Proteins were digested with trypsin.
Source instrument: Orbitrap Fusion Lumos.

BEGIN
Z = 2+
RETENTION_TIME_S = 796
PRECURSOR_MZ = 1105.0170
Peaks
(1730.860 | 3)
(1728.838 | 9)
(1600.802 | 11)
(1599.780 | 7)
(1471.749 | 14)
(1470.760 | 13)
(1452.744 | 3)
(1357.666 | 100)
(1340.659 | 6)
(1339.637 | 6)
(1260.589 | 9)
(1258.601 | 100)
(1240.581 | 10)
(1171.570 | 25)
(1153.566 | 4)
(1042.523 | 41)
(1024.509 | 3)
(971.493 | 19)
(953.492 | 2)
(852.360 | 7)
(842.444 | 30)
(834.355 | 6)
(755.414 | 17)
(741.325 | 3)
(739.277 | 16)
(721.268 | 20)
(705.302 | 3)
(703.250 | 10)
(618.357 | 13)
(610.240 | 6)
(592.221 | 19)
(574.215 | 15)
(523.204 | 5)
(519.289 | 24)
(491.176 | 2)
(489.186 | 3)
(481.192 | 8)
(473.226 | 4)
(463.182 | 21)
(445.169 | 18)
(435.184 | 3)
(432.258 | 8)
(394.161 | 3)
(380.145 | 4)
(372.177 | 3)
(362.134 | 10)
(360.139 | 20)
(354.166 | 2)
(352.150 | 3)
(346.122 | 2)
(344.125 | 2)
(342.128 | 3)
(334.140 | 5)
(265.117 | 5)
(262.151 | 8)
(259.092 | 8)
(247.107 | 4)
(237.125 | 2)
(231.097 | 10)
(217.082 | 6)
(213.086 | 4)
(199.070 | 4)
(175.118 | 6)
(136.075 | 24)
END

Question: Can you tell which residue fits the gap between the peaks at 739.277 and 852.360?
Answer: The difference is 113.083, which corresponds to leucine or isoleucine (L/I), residue mass 113.084.

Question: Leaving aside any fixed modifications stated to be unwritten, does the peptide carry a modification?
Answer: No modification to report.

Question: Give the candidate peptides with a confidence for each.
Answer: ESYTEEIVSEAESHVSGISR, confident, 99%

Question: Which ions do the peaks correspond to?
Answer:
y1 +R: 175.118
y2 +S: 262.151
y4 +GI: 432.258
y5 +S: 519.289
y6 +V: 618.357
y7 +H: 755.414
y8 +S: 842.444
y9 +E: 971.493
y10 +A: 1042.523
y11 +E: 1171.570
y12 +S: 1258.601
y13 +V: 1357.666
y14 +I: 1470.760
y15 +E: 1599.780
y16 +E: 1728.838
b2 +ES: 217.082
b3 +Y: 380.145
b4 +T: 481.192
b5 +E: 610.240
b6 +E: 739.277
b7 +I: 852.360
y10-H2O: 1024.509
y11-H2O: 1153.566
y12-H2O: 1240.581
y13-NH3: 1340.659
y14-H2O: 1452.744
b2-H2O: 199.070
b3-H2O: 362.134
b4-H2O: 463.182
b5-H2O: 592.221
b6-H2O: 721.268
b7-H2O: 834.355
a3: 352.150
TE-H2O internal: 213.086
TE internal: 231.097
YT-CO internal: 237.125
YT-H2O internal: 247.107
EE internal: 259.092
YT internal: 265.117
TEE-H2O internal: 342.128
EEI-H2O internal: 354.166
TEE internal: 360.139
EEI internal: 372.177
YTE internal: 394.161
TEEI internal: 473.226
YTEE internal: 523.204
Imm-Y: 136.075

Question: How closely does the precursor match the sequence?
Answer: The calculated m/z equals 1105.0164; accordingly, the error equals +0.5 ppm.

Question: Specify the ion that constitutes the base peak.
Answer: m/z 1357.666: y13, the last 13 residues (VSEAESHVSGISR), charge 1+.